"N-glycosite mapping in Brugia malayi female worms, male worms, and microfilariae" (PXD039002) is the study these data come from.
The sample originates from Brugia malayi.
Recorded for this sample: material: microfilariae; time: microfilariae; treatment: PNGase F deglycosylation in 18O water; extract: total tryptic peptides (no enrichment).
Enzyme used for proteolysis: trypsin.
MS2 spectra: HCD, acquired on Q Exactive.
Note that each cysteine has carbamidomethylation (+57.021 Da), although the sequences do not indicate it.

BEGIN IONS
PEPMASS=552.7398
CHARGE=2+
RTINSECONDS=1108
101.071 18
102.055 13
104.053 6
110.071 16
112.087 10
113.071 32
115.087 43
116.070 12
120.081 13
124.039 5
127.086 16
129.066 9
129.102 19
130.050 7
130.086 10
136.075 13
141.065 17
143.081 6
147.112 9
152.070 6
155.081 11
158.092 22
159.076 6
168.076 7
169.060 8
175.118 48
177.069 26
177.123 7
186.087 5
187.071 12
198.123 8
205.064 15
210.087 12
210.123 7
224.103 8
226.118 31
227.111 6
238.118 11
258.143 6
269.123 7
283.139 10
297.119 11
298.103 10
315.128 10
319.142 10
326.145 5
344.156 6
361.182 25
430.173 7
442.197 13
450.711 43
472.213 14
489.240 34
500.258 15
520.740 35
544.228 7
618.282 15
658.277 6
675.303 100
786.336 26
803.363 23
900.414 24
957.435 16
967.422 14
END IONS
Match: M(ox)GPQGEQGER, probability 99%
Monoisotopic mass: 1103.4666 Da
Error: -1.4 ppm
Share of listed intensity explained: 69%
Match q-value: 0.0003
Ion assignments: [(675.303, "y6"), (175.118, "y1"), (450.711, "y8++"), (520.740, "prec-CH4SO++"), (489.240, "y4"), (226.118, "int PQ"), (786.336, "y7-NH3"), (177.069, "a2"), (361.182, "y3"), (900.414, "y8"), (803.363, "y7"), (158.092, "y1-NH3"), (101.071, "imm(Q)"), (141.065, "b2-CH4SO"), (127.086, "int GP-CO"), (957.435, "y9"), (205.064, "b2"), (618.282, "y5"), (472.213, "y4-NH3"), (442.197, "y8-NH3++"), (102.055, "imm(E)"), (187.071, "int GE"), (297.119, "int QGE-H2O"), (238.118, "b3-CH4SO"), (155.081, "int GP"), (283.139, "int GPQ"), (315.128, "int QGE"), (112.087, "imm(R-NH3)"), (198.123, "int PQ-CO"), (169.060, "int GE-H2O"), (544.228, "prec-NH3++"), (430.173, "b4"), (658.277, "y6-NH3"), (104.053, "imm(M)"), (344.156, "y3-NH3"), (159.076, "int GE-CO"), (186.087, "int QG")]